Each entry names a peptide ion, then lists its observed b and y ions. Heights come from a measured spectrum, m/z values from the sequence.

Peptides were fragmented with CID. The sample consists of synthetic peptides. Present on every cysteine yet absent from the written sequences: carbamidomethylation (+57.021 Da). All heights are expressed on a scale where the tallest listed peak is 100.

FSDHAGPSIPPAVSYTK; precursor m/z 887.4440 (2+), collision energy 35
411.224 3 "y3"; 487.194 5 "b4"; 498.256 7 "y4"; 531.795 6 "y10 2+"; 558.231 22 "b5"
597.324 6 "y5"; 615.252 14 "b6"; 668.361 2 "y6"; 712.880 12 "y14 2+"; 763.867 1 "b15 2+"
765.414 5 "y7"; 770.394 5 "y15 2+"; 799.337 3 "b8"; 814.391 6 "b16 2+"; 862.467 100 "y8"
912.421 41 "b9"; 975.551 5 "y9"; 1009.474 2 "b10"; 1062.583 3 "y10"; 1159.636 23 "y11"
1177.564 3 "b12"; 1216.657 52 "y12"; 1276.632 9 "b13"; 1287.694 15 "y13"; 1363.664 1 "b14"
1526.727 4 "b15"; 1626.812 2 "y16"; 1627.775 2 "b16"

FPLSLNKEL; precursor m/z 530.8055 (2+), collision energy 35
245.128 21 "b2"; 252.145 2 "y4 2+"; 261.145 4 "y2"; 358.213 9 "b3"; 389.239 7 "y3"
400.737 9 "b7 2+"; 408.745 12 "y7 2+"; 445.245 10 "b4"; 457.271 54 "y8 2+"; 465.258 84 "b8 2+"
503.282 100 "y4"; 558.329 5 "b5"; 616.366 12 "y5"; 672.372 5 "b6"; 703.398 31 "y6"
800.466 25 "b7"; 816.483 36 "y7"; 913.535 7 "y8"; 929.509 21 "b8"

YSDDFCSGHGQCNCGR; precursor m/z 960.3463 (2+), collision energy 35
392.171 3 "y3"; 481.157 4 "b4"; 494.695 2 "y8 2+"; 506.214 8 "y4"; 523.206 2 "y9 2+"
566.722 4 "y10 2+"; 627.728 1 "b11 2+"; 628.225 5 "b5"; 646.737 11 "y11 2+"; 666.245 24 "y5"
720.272 55 "y12 2+"; 777.785 49 "y13 2+"; 788.256 3 "b6"; 794.303 12 "y6"; 835.299 23 "y14 2+"
844.780 2 "b14 2+"; 851.325 100 "y7"; 875.288 3 "b7"; 878.815 14 "y15 2+"; 932.309 3 "b8"
988.384 36 "y8"; 1045.405 41 "y9"; 1069.368 52 "b9"; 1126.389 10 "b10"; 1132.437 48 "y10"
1254.448 21 "b11"; 1292.468 27 "y11"; 1414.479 4 "b12"; 1439.536 5 "y12"; 1528.522 7 "b13"
1688.552 4 "b14"; 1745.574 4 "b15"

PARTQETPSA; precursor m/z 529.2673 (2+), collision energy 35
177.087 4 "y2"; 274.140 63 "y3"; 325.198 3 "b3"; 375.187 12 "y4"; 392.701 5 "b7 2+"
426.246 1 "b4"; 441.227 11 "b8 2+"; 484.743 42 "b9 2+"; 504.230 1 "y5"; 554.305 4 "b5"
632.289 1 "y6"; 683.347 20 "b6"; 733.336 2 "y7"; 784.395 100 "b7"; 889.437 1 "y8"

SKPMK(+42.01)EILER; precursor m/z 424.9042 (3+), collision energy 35
157.097 2 "b3 2+"; 175.119 6 "y1"; 209.126 5 "y3 2+"; 216.134 22 "b2"; 265.668 10 "y4 2+"
304.162 18 "y2"; 307.670 29 "b5 2+"; 330.190 3 "y5 2+"; 372.191 21 "b6 2+"; 415.243 41 "y6 2+"
417.246 100 "y3"; 444.228 1 "b4"; 480.763 2 "y7 2+"; 485.276 14 "b8 2+"; 529.289 74 "y8 2+"
530.330 35 "y4"; 549.797 4 "b9 2+"; 593.337 4 "y9 2+"; 614.333 23 "b5"; 659.372 18 "y5"
743.376 10 "b6"; 856.460 2 "b7"

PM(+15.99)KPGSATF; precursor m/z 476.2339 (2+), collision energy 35
166.086 30 "y1"; 245.095 65 "b2"; 267.134 52 "y2"; 307.652 2 "b6 2+"; 338.171 5 "y3"
343.171 20 "b7 2+"; 354.190 5 "y7 2+"; 373.190 40 "b3"; 393.694 100 "b8 2+"; 427.707 2 "y8 2+"
470.243 5 "b4"; 527.265 8 "b5"; 579.277 95 "y6"; 614.297 12 "b6"; 685.334 43 "b7"
707.372 88 "y7"; 786.381 18 "b8"; 854.408 40 "y8"

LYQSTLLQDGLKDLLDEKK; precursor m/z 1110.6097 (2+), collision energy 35
404.250 11 "y3"; 405.213 6 "b3"; 492.245 3 "b4"; 519.277 9 "y4"; 593.293 3 "b5"
632.361 6 "y5"; 701.383 1 "y12 2+"; 706.377 9 "b6"; 738.391 2 "b13 2+"; 745.445 29 "y6"
757.925 3 "y13 2+"; 794.933 1 "b14 2+"; 814.467 3 "y14 2+"; 819.461 9 "b7"; 851.475 2 "b15 2+"
860.472 23 "y7"; 864.991 7 "y15 2+"; 908.507 15 "y16 2+"; 947.520 6 "b8"; 972.536 10 "y17 2+"
973.509 7 "b17 2+"; 988.567 15 "y8"; 1037.557 14 "b18 2+"; 1054.068 8 "y18 2+"; 1062.547 23 "b9"
1101.651 31 "y9"; 1119.568 2 "b10"; 1158.673 100 "y10"; 1232.652 7 "b11"; 1273.700 29 "y11"
1360.747 3 "b12"; 1401.758 15 "y12"; 1475.774 30 "b13"; 1514.842 34 "y13"; 1588.858 9 "b14"
1627.927 9 "y14"; 1701.942 11 "b15"; 1728.974 3 "y15"; 1816.006 6 "y16"; 1816.969 35 "b16"
1946.012 10 "b17"